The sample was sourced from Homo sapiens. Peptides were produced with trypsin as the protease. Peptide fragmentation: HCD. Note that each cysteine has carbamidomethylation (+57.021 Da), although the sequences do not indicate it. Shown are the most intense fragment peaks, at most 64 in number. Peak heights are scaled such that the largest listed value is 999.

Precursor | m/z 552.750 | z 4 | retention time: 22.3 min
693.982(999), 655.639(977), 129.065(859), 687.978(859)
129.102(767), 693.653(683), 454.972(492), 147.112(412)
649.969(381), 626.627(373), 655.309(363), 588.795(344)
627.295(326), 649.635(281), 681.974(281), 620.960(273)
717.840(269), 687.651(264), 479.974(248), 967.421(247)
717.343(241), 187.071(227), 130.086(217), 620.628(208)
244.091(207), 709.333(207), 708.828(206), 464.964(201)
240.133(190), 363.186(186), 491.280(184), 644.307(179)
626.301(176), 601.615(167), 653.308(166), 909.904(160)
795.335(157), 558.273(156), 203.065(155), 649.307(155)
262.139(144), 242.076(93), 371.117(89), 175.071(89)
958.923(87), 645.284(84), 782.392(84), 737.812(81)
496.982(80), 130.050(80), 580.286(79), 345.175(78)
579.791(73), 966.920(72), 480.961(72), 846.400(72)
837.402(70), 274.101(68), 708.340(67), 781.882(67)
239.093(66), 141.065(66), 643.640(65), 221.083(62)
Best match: GADSGEEKEEGIN(+0.98)REDKTDK, 99%
Elemental formula: C87H142N26O41; Calculated monoisotopic mass: 2206.9826 Da; Share of listed intensity explained: 52%; Backbone bonds with an ion: 12 of 19; Species: Homo sapiens; Observed mass: 2206.971 Da
Annotation: 693.982 [y18^3], 655.639 [y17^3], 129.065 [b2], 129.102 [y1-H2O], 147.112 [y1], 626.627 [y16^3], 588.795 [y10^2], 717.840 [y12^2], 717.343 [y6-H2O], 187.071 [AD internal], 130.086 [y1-NH3], 244.091 [b3], 709.333 [y12-NH3^2], 708.828 [y12-H2O^2], 363.186 [y3], 491.280 [y4], 644.307 [y11-H2O^2], 653.308 [y11^2], 203.065 [DS internal], 262.139 [y2], 175.071 [DS-CO internal], 580.286 [y10-NH3^2], 345.175 [y3-H2O], 579.791 [y10-H2O^2], 846.400 [y14^2], 837.402 [y14-H2O^2], 274.101 [ADS internal], 781.882 [y13^2]